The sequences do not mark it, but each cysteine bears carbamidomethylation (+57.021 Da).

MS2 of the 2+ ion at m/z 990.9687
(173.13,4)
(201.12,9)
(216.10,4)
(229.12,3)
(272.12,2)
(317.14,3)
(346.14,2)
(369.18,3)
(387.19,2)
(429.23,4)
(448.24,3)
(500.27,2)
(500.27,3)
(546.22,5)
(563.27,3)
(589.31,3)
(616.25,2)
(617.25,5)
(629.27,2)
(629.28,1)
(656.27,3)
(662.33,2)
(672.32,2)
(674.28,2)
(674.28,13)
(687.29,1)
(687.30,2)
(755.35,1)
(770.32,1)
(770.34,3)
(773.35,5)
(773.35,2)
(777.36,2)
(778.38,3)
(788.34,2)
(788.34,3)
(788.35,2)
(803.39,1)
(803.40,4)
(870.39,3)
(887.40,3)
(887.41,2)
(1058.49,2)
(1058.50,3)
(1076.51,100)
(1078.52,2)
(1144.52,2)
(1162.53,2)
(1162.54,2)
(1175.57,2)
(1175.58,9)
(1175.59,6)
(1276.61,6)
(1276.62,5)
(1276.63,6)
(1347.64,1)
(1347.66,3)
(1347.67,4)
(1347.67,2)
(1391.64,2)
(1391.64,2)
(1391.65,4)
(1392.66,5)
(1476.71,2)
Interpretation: TNTSTEATVPTTDVDATEK, 0.99
Formula: C80H133N21O37; Mass error: +2.9 ppm; Cleavages seen: 11 of 18; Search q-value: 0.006; Source protein: RNA helicase (APY09_05325, A0A0V8RS62); Residues: 2-20; Protein's organism: Schaalia odontolytica; Precursor neutral mass: 1979.923 Da; Order not fixed by the main ion series: T1-N2, S4-T5, P10-T12, A16-K19
Identified fragments:
internal TV-CO	173.13
internal TV	201.12
b2	216.10
b3	317.14
internal VDAT	387.19
y4	448.24
y5	563.27
b6-H2O	616.25
internal PTTDVD	629.28
y6	662.33
b7-H2O	687.29
y7	777.36
b8-H2O	788.34
b9-H2O	887.41
y10-H2O	1058.50
y10	1076.51
y11	1175.58
y12	1276.62
y13	1347.67
y14	1476.71

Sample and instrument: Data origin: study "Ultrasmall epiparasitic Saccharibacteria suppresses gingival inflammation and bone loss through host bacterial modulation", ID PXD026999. Sample species: Schaalia odontolytica. Conditions of this sample: material: cell wall; medium: brain heart infusion (BHI) broth; time: 24 h growth; extract: mutanolysin-released cell wall proteins. Digestion of the proteins employed trypsin. These spectra were measured on Orbitrap Fusion.